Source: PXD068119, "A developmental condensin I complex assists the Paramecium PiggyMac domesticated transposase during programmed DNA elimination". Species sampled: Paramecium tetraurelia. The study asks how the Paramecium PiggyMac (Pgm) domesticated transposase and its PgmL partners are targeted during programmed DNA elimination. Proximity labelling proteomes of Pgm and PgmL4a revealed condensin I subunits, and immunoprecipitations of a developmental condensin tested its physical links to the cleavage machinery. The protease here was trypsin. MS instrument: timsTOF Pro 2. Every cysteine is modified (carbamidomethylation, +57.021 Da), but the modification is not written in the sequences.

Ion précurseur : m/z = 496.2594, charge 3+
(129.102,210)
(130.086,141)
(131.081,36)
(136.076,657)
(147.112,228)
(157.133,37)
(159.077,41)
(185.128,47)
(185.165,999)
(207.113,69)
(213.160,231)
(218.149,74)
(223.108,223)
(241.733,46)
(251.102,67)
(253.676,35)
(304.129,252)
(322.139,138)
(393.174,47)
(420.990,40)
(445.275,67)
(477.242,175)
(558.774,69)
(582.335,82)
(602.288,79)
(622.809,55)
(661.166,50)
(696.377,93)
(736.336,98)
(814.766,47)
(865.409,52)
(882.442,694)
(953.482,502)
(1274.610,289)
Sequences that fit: {"VIASYAGENHNLAK": "confident"}
PTMs: none; Error: -0.8 ppm; Cleavages seen: 10 of 13; Measured neutral mass: 1485.756 Da
Identified fragments: 147.112 = y1, 218.149 = y2, 445.275 = y4, 582.335 = y5, 696.377 = y6, 882.442 = y8, 953.482 = y9, 477.242 = y9 2+, 558.774 = y10 2+, 602.288 = y11 2+, 1274.610 = y12, 213.160 = b2, 129.102 = y1-H2O, 130.086 = y1-NH3, 865.409 = y8-NH3, 185.165 = a2, 131.081 = int(AS-CO), 157.133 = int(IA-CO), 159.077 = int(AS), 185.128 = int(IA), 223.108 = int(SY-CO), 251.102 = int(SY), 304.129 = int(ASY-H2O), 322.139 = int(ASY), 393.174 = int(ASYA), 136.076 = imm(Y)